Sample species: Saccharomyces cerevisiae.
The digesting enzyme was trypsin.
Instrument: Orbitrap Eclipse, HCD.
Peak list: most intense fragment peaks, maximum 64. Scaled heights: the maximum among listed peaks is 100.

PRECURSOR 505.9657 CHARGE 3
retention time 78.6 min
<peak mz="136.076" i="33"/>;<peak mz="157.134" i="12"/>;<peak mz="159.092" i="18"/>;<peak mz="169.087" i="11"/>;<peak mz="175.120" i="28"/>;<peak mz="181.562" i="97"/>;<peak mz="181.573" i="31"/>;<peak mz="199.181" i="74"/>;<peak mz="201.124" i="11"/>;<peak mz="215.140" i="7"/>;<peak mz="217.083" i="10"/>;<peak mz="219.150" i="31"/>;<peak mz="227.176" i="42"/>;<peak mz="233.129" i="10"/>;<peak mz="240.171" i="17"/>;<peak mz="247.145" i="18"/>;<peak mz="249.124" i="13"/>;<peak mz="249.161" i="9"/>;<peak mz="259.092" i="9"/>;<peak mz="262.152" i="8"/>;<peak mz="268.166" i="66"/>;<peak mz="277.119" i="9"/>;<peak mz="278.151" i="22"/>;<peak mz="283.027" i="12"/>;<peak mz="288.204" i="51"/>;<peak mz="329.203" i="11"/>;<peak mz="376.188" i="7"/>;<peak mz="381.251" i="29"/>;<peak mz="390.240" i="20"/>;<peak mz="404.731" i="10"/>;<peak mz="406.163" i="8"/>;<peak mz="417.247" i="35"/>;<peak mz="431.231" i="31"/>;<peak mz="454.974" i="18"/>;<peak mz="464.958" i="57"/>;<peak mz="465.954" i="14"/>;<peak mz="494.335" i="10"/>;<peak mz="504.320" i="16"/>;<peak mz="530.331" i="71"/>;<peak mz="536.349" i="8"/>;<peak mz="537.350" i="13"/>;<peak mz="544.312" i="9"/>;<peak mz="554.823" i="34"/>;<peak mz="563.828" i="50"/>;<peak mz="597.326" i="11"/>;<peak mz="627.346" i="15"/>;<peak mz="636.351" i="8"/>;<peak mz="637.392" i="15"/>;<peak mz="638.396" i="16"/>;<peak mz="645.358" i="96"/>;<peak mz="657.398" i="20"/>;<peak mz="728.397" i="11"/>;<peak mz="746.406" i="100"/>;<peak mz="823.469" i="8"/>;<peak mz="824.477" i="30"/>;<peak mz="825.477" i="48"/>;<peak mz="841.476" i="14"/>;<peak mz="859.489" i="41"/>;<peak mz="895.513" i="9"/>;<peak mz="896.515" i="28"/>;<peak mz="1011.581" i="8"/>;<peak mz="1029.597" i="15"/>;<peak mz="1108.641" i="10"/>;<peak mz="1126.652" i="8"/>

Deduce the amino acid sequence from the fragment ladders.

For the precursor at m/z 505.9657 in charge state 3+, the neutral mass is 1514.875 Da.

y ions in order from the C-terminus, measured from water plus a proton (19.018):
y1 175.120: +156.102 = R
y2 288.204: +113.084 = L/I
y3 417.247: +129.043 = E
y4 530.331: +113.084 = L/I
y5 645.358: +115.027 = D
y6 746.406: +101.048 = T
y7 859.489: +113.083 = L/I
y ion 1029.597: +170.108 = a gap (could be A + V, or G + L/I, in either order)
y ion 1126.652: +97.055 = P
Gap between the last y ion and the whole peptide (MH+): 389.23 = an unread stretch

The b ladder begins at 1.007 (a proton) and is read from the N-terminus:
b2 227.176: +226.169 = maybe L/I + L/I
b3 390.240: +163.064 = Y
b ion 657.398: +267.158 = an unread stretch

These singly charged ions give only part of the sequence: [226.169 Da]YP[170.108 Da]LTDLELR. L stands for leucine or isoleucine, which have the same mass.

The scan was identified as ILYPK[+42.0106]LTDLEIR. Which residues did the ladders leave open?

IL weighs 226.168, for the gap of 226.169.
K[+42.0106] weighs 170.106, for the gap of 170.108.
The peptide's calculated mass is 1514.871 Da.

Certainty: 99%
Assignments: 175.120 y_1; 288.204 y_2; 417.247 y_3; 530.331 y_4; 645.358 y_5; 746.406 y_6; 859.489 y_7; 1029.597 y_8; 1126.652 y_9; 563.828 y_9++; 227.176 b_2; 390.240 b_3; 657.398 b_5; 329.203 b_5++; 627.346 y_5-H2O; 728.397 y_6-H2O; 841.476 y_7-H2O; 1011.581 y_8-H2O; 1108.641 y_9-H2O; 554.823 y_9-H2O++; 636.351 y_10-H2O++; 199.181 a_2; 215.140 int. LT; 217.083 int. TD; 240.171 int. PK[+42.0106]-CO; 268.166 int. PK[+42.0106]; 381.251 int. PK[+42.0106]L; 431.231 int. YPK[+42.0106]; 544.312 int. LYPK[+42.0106]; 597.326 int. PK[+42.0106]LTD; 136.076 imm Y